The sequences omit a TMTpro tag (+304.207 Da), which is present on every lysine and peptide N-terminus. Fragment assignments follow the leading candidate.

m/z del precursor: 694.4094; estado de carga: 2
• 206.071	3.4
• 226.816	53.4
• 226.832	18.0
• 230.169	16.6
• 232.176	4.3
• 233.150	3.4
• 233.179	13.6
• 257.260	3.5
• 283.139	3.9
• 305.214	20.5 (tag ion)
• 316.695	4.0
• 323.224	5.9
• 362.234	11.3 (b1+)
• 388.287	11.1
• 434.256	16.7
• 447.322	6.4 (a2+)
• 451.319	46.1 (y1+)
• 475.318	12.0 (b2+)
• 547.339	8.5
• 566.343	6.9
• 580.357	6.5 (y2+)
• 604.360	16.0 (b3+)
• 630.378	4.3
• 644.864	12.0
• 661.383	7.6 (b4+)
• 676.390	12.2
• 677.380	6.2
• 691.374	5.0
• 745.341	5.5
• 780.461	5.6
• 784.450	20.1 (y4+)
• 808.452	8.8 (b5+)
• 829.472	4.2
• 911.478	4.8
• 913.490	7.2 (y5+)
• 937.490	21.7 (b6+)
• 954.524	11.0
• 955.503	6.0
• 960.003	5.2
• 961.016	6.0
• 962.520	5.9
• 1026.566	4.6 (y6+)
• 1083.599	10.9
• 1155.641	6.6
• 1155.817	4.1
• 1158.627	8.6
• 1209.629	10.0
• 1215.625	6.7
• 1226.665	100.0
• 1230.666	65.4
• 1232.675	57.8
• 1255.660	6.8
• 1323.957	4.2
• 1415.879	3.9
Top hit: GLEGFEK
Confidence in the match: 99%
Modified residues: only the fixed ones
Calculated monoisotopic mass: 1386.8004 Da
Intensity explained: 25%
Cleavages seen: 6 of 6
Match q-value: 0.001
Observed mass: 1386.804 Da
Order not shown by the fragments: none

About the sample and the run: The sample material stems from Bdellovibrio bacteriovorus HD100. The sample: strain: HD100 and K-12 MG1655; material: cell pellet; genotype: wild type; medium: Ca/HEPES buffer. The proteins underwent trypsin digestion. The data come from Orbitrap Fusion Lumos.